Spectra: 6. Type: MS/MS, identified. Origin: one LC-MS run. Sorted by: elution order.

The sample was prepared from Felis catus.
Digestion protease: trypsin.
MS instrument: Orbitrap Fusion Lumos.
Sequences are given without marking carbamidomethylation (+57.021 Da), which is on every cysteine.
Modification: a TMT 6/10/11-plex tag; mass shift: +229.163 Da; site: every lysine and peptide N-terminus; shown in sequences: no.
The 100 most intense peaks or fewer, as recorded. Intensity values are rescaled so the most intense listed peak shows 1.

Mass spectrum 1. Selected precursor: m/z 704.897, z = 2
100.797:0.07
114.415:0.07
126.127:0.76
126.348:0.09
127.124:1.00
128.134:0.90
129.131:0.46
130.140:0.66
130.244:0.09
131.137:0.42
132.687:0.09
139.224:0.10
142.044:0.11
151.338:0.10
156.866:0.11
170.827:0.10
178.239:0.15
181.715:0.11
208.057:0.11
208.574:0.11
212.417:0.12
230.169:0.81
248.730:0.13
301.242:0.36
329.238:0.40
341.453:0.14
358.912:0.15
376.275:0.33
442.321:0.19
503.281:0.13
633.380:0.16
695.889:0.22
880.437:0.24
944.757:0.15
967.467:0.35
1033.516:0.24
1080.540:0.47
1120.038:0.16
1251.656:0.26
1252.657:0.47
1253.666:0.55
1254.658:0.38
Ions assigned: 126.13 [reporter]; 127.12 [reporter]; 128.13 [reporter]; 129.13 [reporter]; 130.14 [reporter]; 131.14 [reporter]; 230.17 [whole tag]; 301.24 [a1]; 329.24 [b1]; 376.28 [y1]; 442.32 [b2]; 633.38 [y3]; 695.89 [precursor-H2O++]; 880.44 [y5]; 967.47 [y6]; 1033.52 [b7]
Proposed peptide: VISSCQEK
Probability correct: 0.99
Protein match: Insulin like growth factor 2 receptor (IGF2R, A0ABI7ZK70)

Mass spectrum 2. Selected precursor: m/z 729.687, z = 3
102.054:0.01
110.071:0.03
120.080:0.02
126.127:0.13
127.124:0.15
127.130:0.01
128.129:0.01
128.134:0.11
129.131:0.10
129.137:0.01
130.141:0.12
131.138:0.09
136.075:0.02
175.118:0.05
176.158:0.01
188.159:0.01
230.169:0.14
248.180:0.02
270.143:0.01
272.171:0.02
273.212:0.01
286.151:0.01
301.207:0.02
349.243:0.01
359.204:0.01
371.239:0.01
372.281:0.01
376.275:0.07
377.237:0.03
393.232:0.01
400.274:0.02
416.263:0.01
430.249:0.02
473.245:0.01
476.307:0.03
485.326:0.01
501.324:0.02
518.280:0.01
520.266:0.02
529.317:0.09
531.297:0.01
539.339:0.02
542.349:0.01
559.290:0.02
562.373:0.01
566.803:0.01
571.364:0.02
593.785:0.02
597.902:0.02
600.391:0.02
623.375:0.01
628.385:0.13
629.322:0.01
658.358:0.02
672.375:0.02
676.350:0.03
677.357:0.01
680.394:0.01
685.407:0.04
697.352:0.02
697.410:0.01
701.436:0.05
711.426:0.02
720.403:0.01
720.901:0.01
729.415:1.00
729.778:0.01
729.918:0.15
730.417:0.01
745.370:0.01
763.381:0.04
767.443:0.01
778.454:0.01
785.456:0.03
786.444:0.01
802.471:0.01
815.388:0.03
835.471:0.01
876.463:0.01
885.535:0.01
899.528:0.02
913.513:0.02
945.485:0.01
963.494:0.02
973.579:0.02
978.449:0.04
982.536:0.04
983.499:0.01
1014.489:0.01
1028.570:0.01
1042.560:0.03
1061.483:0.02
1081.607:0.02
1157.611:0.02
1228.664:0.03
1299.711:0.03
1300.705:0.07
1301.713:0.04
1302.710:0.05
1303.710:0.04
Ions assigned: 102.05 [immonium E]; 126.13 [reporter]; 127.12 [reporter]; 127.13 [reporter]; 128.13 [reporter]; 128.13 [reporter]; 129.13 [reporter]; 129.14 [reporter]; 130.14 [reporter]; 131.14 [reporter]; 136.08 [immonium Y]; 175.12 [y1]; 230.17 [whole tag]; 272.17 [y2]; 371.24 [y3]; 629.32 [y5]; 676.35 [b4]; 677.36 [b4 isotope]; 745.37 [b5-H2O]; 763.38 [b5]; 815.39 [y7]; 876.46 [b6]; 945.49 [b7-H2O]; 963.49 [b7]; 978.45 [y8]; 1061.48 [y9-CH4SO]
Proposed peptide: EGPYSISVM[Oxidation]YGEEEVPR
Probability correct: 0.90
Protein match: Calponin-homology (CH) domain-containing protein (FLNA, A0ABI7VSR4)

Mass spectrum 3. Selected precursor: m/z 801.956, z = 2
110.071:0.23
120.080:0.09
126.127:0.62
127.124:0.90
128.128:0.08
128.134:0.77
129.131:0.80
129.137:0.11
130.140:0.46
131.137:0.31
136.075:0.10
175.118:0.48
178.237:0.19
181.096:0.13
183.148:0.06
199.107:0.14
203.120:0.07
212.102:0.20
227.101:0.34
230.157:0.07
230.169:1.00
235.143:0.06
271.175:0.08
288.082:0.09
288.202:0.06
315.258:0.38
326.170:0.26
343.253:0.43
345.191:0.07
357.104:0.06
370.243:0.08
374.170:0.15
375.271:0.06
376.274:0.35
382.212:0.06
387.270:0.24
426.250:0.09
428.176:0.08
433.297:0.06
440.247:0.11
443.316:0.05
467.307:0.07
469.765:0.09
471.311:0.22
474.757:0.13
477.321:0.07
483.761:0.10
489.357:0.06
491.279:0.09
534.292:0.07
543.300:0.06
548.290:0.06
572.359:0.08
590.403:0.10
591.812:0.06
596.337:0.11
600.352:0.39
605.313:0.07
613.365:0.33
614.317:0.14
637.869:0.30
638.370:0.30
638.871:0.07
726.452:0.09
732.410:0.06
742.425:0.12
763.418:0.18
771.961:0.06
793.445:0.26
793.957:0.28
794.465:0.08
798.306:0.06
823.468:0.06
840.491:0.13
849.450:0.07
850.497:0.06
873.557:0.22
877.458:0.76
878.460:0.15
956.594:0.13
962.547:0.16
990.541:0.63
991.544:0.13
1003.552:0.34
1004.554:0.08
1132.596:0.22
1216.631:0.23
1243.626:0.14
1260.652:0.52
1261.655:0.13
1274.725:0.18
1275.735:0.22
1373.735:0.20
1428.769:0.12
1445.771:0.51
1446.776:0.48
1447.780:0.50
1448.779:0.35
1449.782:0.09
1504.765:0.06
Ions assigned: 126.13 [reporter]; 127.12 [reporter]; 128.13 [reporter]; 128.13 [reporter]; 129.13 [reporter]; 129.14 [reporter]; 130.14 [reporter]; 131.14 [reporter]; 136.08 [immonium Y]; 175.12 [y1]; 199.11 [int PE-CO]; 227.10 [int PE]; 230.17 [whole tag]; 271.18 [y2-NH3]; 288.20 [y2]; 315.26 [a1]; 326.17 [int PEV]; 343.25 [b1]; 370.24 [y3-NH3]; 387.27 [y3]; 443.32 [a2]; 471.31 [b2]; 572.36 [a3]; 596.34 [y5-NH3]; 600.35 [b3]; 613.37 [y5]; 726.45 [y6]; 763.42 [b4]; 793.45 [precursor-NH3++]; 823.47 [y7-NH3]; 840.49 [y7]; 877.46 [b5]; 878.46 [b5 isotope]; 962.55 [a6]; 990.54 [b6]; 991.54 [b6 isotope]; 1003.55 [y8]; 1004.55 [y8 isotope]; 1132.60 [y9]; 1216.63 [b8]; 1243.63 [y10-NH3]; 1260.65 [y10]; 1261.66 [y10 isotope]
Proposed peptide: LQEYNIPEVIR
Probability correct: 0.99
Protein match: Phosphatidate cytidylyltransferase (CDS2, A0ABI7XMI4)

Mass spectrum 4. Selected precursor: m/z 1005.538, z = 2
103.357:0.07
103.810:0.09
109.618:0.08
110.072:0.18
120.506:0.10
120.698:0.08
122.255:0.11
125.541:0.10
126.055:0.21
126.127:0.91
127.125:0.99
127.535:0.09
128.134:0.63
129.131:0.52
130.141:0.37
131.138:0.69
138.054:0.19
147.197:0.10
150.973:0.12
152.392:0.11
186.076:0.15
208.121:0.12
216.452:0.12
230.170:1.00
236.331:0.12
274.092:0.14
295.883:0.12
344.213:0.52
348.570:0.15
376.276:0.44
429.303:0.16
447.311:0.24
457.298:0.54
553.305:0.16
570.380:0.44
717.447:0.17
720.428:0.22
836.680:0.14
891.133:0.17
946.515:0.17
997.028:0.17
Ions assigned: 126.13 [reporter]; 127.13 [reporter]; 128.13 [reporter]; 129.13 [reporter]; 130.14 [reporter]; 131.14 [reporter]; 230.17 [whole tag]; 344.21 [b1]; 376.28 [y1]; 429.30 [a2]; 447.31 [y2]; 457.30 [b2]; 570.38 [b3]; 717.45 [b4]; 720.43 [y4]; 946.52 [b6]; 997.03 [precursor-NH3++]
Proposed peptide: NLLFNDNTECLAK
Probability correct: 0.99
Protein match: Lactotransferrin (LTF, A0ABI7ZHK1)

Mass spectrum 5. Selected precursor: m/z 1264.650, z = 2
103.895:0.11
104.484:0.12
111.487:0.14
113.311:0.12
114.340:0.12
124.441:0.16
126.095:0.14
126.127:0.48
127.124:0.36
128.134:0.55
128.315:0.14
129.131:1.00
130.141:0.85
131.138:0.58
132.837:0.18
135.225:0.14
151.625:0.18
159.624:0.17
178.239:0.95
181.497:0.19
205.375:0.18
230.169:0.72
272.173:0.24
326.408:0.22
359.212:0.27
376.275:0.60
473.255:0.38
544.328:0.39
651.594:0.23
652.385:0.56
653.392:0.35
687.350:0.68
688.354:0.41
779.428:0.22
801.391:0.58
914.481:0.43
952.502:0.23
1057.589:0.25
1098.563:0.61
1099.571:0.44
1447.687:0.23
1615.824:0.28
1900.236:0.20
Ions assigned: 126.13 [reporter]; 127.12 [reporter]; 128.13 [reporter]; 129.13 [reporter]; 130.14 [reporter]; 131.14 [reporter]; 230.17 [whole tag]; 359.21 [b1]; 376.28 [y1]; 473.26 [b2]; 544.33 [a3]; 652.39 [y3]; 653.39 [y3 isotope]; 687.35 [b4]; 688.35 [b4 isotope]; 801.39 [b5]; 914.48 [b6]; 1098.56 [y7]; 1099.57 [y7 isotope]
Proposed peptide: ENVDNLQSSLTPYADEFK
Probability correct: 0.90
Protein match: Apolipoprotein A-IV (APOA4, M3W955)

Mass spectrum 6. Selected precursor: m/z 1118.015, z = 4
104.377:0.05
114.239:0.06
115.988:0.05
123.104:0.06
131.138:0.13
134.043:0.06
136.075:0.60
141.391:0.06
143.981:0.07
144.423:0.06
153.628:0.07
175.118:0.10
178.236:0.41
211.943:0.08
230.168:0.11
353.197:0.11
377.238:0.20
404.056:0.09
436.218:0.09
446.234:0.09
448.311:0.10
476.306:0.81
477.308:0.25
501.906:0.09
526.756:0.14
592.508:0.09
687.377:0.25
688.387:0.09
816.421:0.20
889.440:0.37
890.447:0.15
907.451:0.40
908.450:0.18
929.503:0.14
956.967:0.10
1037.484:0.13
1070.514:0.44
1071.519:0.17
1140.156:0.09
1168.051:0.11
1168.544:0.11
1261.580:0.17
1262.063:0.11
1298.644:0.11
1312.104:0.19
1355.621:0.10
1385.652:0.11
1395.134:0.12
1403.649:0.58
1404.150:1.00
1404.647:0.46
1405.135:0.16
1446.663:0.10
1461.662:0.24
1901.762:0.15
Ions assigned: 131.14 [reporter]; 136.08 [immonium Y]; 175.12 [y1]; 230.17 [whole tag]; 377.24 [b1]; 446.23 [y4]; 448.31 [a2]; 476.31 [b2]; 477.31 [b2 isotope]; 687.38 [y7]; 688.39 [y7 isotope]; 816.42 [y8]; 889.44 [b6-H2O]; 890.45 [b6-H2O isotope]; 907.45 [b6]; 908.45 [b6 isotope]; 929.50 [y9]; 956.97 [y18++]; 1070.51 [b7]; 1071.52 [b7 isotope]; 1168.05 [y21++]; 1168.54 [y21++ isotope]; 1385.65 [b10]; 1395.13 [y26-NH3++]; 1403.65 [y26++]; 1404.15 [y26++ isotope]; 1404.65 [y26++ 2nd isotope]; 1446.66 [b23-NH3++]
Proposed peptide: FVPCSSYIDSYDPSTGEVYCRVPDSGNEEIEAAVEAAR
Probability correct: 0.90
Protein match: Aldehyde dehydrogenase domain-containing protein (ALDH8A1, A0ABI7X8L8)